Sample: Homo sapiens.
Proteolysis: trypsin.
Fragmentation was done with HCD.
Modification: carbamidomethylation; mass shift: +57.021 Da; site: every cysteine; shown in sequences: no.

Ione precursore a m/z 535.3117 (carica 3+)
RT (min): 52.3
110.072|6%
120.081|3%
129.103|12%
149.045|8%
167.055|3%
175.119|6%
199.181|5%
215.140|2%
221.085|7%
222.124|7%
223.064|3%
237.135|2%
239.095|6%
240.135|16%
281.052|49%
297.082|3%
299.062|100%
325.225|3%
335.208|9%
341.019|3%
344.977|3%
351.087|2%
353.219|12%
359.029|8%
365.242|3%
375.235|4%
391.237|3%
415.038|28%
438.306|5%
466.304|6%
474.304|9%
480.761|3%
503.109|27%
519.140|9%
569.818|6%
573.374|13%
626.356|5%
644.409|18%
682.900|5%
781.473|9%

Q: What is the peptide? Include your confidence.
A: [-17.0265]-QKLIEEVHAVVTVR
Conf.: 99%

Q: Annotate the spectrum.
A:
Imm-H 110.07
y1 175.12
b2-H2O 222.12
b2 240.14
a3 325.23
b3-H2O 335.21
b3 353.22
y3 375.24
y7++ 391.24
a4 438.31
b4 466.30
y4 474.30
b8++ 480.76
y10++ 569.82
y5 573.37
y11++ 626.36
y6 644.41
y12++ 682.90
y7 781.47

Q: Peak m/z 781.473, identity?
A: The peak at m/z 781.473 belongs to y7, i.e. the last 7 residues (HAVVTVR), charge 1+.